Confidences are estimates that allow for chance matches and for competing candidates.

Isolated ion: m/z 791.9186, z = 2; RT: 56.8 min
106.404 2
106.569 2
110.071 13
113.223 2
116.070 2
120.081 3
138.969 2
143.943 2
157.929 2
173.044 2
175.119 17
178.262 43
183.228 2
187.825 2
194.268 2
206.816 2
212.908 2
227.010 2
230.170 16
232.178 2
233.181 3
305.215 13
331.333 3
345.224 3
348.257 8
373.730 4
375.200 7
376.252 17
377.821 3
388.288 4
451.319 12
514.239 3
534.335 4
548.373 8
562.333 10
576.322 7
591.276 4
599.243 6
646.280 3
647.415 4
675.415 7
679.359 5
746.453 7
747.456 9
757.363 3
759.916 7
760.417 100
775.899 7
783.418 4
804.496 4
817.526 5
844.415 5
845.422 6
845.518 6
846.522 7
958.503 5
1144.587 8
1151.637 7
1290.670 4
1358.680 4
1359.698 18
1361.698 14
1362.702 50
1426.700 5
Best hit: [TMTpro]-AWIAVM[Oxidation]SEAER (0.99)
Error: +5.1 ppm; Cleavages seen: 8 of 10; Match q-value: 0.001; From protein: Protein kinase C and casein kinase substrate in neurons protein 2 (Pacsin2, Q9WVE8); Order not fixed by the main ion series: S7-E8, A9-E10
Peaks accounted for: y1+ 175.12 | y3+ 375.20 | y5+ 591.28 | b1+ 376.25 | b2+ 562.33 | b3+ 675.42 | b4+ 746.45 | b5+ 845.52 | y8-CH4SO+ 844.42 | a1+ 348.26 | a2+ 534.34 | a3+ 647.42 | a5+ 817.53 | prec-CH4SO++ 759.92 | whole tag 305.22 | b5+ isotope 846.52

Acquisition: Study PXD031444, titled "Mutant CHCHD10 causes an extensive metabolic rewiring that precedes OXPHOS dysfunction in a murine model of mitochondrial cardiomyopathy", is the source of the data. The sample under study is from Mus musculus. Sample conditions: material: heart. The digest was prepared with trypsin. Instrument: Orbitrap Fusion Lumos (fragmentation by HCD).